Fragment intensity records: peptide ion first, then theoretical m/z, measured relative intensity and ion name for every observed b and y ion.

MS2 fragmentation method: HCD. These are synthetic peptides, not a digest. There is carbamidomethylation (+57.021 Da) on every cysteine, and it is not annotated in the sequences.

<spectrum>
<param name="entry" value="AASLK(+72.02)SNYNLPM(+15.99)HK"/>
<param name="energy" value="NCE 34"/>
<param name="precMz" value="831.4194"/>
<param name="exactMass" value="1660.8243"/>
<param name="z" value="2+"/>
<mz_values>143.081 147.113 230.114 284.172 343.198 431.207 528.260 641.344 660.324 755.387 918.450 1032.493 1119.525 1134.579 1319.641</mz_values>
<intensity_values>224 143 570 270 140 72 1000 134 70 122 69 156 455 58 133</intensity_values>
<assignment>"b2" "y1" "b3" "y2" "b4" "y3" "y4" "y5" "y10 2+" "y6" "y7" "y8" "y9" "b10" "y10"</assignment>
</spectrum>

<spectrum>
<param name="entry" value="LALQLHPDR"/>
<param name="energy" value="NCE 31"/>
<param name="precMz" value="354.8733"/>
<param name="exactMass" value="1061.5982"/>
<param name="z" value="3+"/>
<mz_values>175.119 185.128 194.103 262.632 290.146 298.213 319.174 383.204 387.199 426.271 439.746 475.264 524.258 637.342 765.400</mz_values>
<intensity_values>602 679 63 251 57 19 150 347 1000 99 984 617 834 847 304</intensity_values>
<assignment>"y1" "b2" "y3 2+" "y4 2+" "y2" "b3" "y5 2+" "y6 2+" "y3" "b4" "y7 2+" "y8 2+" "y4" "y5" "y6"</assignment>
</spectrum>

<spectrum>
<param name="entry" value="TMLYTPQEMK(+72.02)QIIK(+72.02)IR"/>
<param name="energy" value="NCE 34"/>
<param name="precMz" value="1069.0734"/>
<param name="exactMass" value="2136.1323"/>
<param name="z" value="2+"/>
<mz_values>175.119 233.095 288.203 346.180 488.319 509.243 601.403 714.487 764.432 842.546 1042.662 1173.702 1302.745 1430.804 1527.856 1628.904 1791.967</mz_values>
<intensity_values>292 514 104 267 256 49 146 128 146 160 172 171 185 71 1000 170 62</intensity_values>
<assignment>"y1" "b2" "y2" "b3" "y3" "b4" "y4" "y5" "y11 2+" "y6" "y7" "y8" "y9" "y10" "y11" "y12" "y13"</assignment>
</spectrum>

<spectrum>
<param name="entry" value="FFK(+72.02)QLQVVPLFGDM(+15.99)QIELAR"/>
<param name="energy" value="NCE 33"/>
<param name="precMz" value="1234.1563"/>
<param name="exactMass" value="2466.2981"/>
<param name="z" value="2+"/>
<mz_values>175.119 495.260 623.319 1405.714 1504.783</mz_values>
<intensity_values>789 622 391 1000 455</intensity_values>
<assignment>"y1" "b3" "b4" "y12" "y13"</assignment>
</spectrum>

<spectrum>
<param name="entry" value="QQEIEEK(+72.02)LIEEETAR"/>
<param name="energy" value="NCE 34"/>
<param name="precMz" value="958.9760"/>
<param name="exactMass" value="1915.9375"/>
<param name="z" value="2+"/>
<mz_values>175.119 246.156 257.124 347.204 386.167 476.246 605.289 734.332 847.416 960.500 1160.616 1289.658 1418.701 1531.785 1660.828</mz_values>
<intensity_values>530 157 363 277 357 186 428 679 700 1000 614 516 932 278 298</intensity_values>
<assignment>"y1" "y2" "b2" "y3" "b3" "y4" "y5" "y6" "y7" "y8" "y9" "y10" "y11" "y12" "y13"</assignment>
</spectrum>

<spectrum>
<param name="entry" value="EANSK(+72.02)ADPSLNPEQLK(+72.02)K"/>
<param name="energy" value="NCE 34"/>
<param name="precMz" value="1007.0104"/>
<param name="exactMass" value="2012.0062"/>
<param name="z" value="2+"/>
<mz_values>147.113 201.087 315.130 347.229 402.162 460.313 588.372 602.278 613.343 673.315 814.467 928.510 1128.626 1225.679 1340.706 1411.743</mz_values>
<intensity_values>114 126 115 268 65 103 152 105 56 69 763 247 50 1000 301 242</intensity_values>
<assignment>"y1" "b2" "b3" "y2" "b4" "y3" "y4" "b5" "y10 2+" "b6" "y6" "y7" "y9" "y10" "y11" "y12"</assignment>
</spectrum>

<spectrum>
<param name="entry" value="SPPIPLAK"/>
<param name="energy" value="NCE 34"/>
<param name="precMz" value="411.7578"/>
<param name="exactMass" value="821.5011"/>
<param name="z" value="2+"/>
<mz_values>147.113 185.092 218.150 282.145 319.715 331.234 368.242 395.229 428.287 541.371 638.424 735.476</mz_values>
<intensity_values>144 153 209 27 20 51 84 10 1000 55 300 9</intensity_values>
<assignment>"y1" "b2" "y2" "b3" "y6 2+" "y3" "y7 2+" "b4" "y4" "y5" "y6" "y7"</assignment>
</spectrum>

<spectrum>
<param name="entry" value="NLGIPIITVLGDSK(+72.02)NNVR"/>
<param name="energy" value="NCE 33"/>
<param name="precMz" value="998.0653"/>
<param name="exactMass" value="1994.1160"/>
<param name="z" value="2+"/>
<mz_values>175.119 228.134 274.187 285.156 388.230 398.240 495.293 502.273 608.377 702.389 721.461 789.421 904.448 961.470 1074.554 1173.622 1274.670 1387.754 1500.838 1597.891 1767.996</mz_values>
<intensity_values>111 1000 10 714 14 53 16 27 9 19 11 340 60 338 289 136 288 159 47 803 12</intensity_values>
<assignment>"y1" "b2" "y2" "b3" "y3" "b4" "b5" "y4" "b6" "y5" "b7" "y6" "y7" "y8" "y9" "y10" "y11" "y12" "y13" "y14" "y16"</assignment>
</spectrum>